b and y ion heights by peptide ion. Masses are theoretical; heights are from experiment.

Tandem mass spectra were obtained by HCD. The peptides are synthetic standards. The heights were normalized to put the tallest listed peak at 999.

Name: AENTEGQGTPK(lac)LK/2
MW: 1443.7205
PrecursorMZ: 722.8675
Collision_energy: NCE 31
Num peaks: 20
147.11 353 y1
201.09 570 b2
260.20 154 y2
315.13 256 b3
416.18 241 b4
460.31 22 y3
545.22 114 b5
557.37 999 y4
593.27 62 b11^2
602.24 32 b6
622.83 11 y11^2
649.81 14 b12^2
687.35 103 y12^2
715.43 512 y6
730.30 6 b7
843.49 68 y7
888.37 26 b9
900.51 925 y8
1029.56 321 y9
1130.61 94 y10

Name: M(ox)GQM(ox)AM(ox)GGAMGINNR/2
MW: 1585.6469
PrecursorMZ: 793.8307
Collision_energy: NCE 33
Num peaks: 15
175.12 328 y1
205.06 137 b2
289.16 86 y2
333.12 421 b3
403.20 441 y3
480.16 135 b4
551.20 107 b5
573.31 479 y5
704.35 344 y6
775.39 270 y7
832.41 223 y8
889.43 999 y9
1036.47 381 y10
1107.50 292 y11
1254.54 121 y12

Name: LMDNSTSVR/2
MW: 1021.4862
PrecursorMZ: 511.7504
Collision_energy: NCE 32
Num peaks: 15
175.12 110 y1
245.13 100 b2
274.19 8 y2
332.17 2 y6^2
360.16 42 b3
361.22 46 y3
455.21 12 y8^2
462.27 95 y4
474.20 4 b4
549.30 122 y5
561.23 5 b5
663.34 234 y6
749.31 7 b7
778.37 999 y7
909.41 251 y8

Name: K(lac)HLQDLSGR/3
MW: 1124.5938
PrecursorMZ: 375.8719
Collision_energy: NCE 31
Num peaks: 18
116.57 3 y2^2
160.09 26 y3^2
175.12 178 y1
216.63 15 y4^2
232.14 194 y2
290.17 85 b4^2
319.17 999 y3
338.18 281 b2
347.68 89 b5^2
404.22 6 b6^2
432.26 153 y4
447.74 8 b7^2
451.27 163 b3
547.28 131 y5
579.32 74 b4
675.34 7 y6
694.35 365 b5
807.44 5 b6

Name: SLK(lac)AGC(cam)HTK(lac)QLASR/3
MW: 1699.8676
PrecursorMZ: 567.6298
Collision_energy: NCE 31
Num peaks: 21
175.12 172 y1
201.12 157 b2
262.15 49 y2
333.19 51 y3
387.73 6 y6^2
401.24 129 b3
438.25 14 y7^2
446.27 65 y4
464.22 8 b8^2
472.28 21 b4
506.78 126 y8^2
529.30 2 b5
574.33 74 y5
615.31 54 y10^2
689.33 11 b6
750.88 6 y12^2
763.89 999 b13^2
774.45 60 y6
875.49 58 y7
1012.55 23 y8
1229.61 24 y10

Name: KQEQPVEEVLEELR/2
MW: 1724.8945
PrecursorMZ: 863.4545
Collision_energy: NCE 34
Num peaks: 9
175.12 227 y1
288.20 209 y2
417.25 72 y3
546.29 106 y4
611.31 19 b5
659.37 92 y5
758.44 999 y6
968.47 67 b8
1115.59 39 y9

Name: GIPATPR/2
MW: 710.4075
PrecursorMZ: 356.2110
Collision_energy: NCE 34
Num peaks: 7
171.11 63 b2
175.12 170 y1
271.16 283 y5^2
272.17 193 y2
373.22 330 y3
444.26 999 y4
541.31 531 y5

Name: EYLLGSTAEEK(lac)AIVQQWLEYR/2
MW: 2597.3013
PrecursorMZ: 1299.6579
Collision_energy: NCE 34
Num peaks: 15
175.12 816 y1
293.11 924 b2
338.18 683 y2
406.20 339 b3
467.22 253 y3
580.31 174 y4
766.39 231 y5
894.45 287 y6
1022.51 893 y7
1121.57 999 y8
1234.66 611 y9
1305.69 647 y10
1505.81 453 y11
1634.85 427 y12
1763.90 267 y13

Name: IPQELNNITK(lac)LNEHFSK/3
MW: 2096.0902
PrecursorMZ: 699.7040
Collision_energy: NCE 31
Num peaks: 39
147.11 601 y1
211.14 309 b2
234.14 425 y2
259.64 15 y4^2
339.20 143 b3
381.21 498 y3
437.72 114 y7^2
468.25 315 b4
518.27 510 y4
537.78 158 y8^2
581.33 210 b5
588.31 449 y9^2
644.85 116 y10^2
647.31 178 y5
668.88 41 b11^2
695.37 481 b6
701.87 49 y11^2
758.89 119 y12^2
761.36 980 y6
790.42 77 b13^2
809.42 892 b7
815.43 76 y13^2
858.95 72 b14^2
874.44 862 y7
879.95 222 y14^2
922.50 161 b8
932.48 5 b15^2
943.98 77 y15^2
976.00 33 b16^2
992.51 246 y16^2
1023.55 115 b9
1074.56 575 y8
1175.61 999 y9
1223.66 65 b10
1288.69 14 y10
1402.73 59 y11
1450.79 5 b12
1516.78 32 y12
1629.86 9 y13

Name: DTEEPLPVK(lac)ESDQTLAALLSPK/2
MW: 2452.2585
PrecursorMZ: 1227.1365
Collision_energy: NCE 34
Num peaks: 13
147.11 381 y1
217.08 312 b2
244.17 999 y2
331.20 774 y3
475.17 384 b4
572.22 413 b5
628.40 382 y6
685.30 349 b6
699.44 357 y7
1210.58 383 b10
1243.69 473 y12
1372.73 387 y13
1768.97 337 y16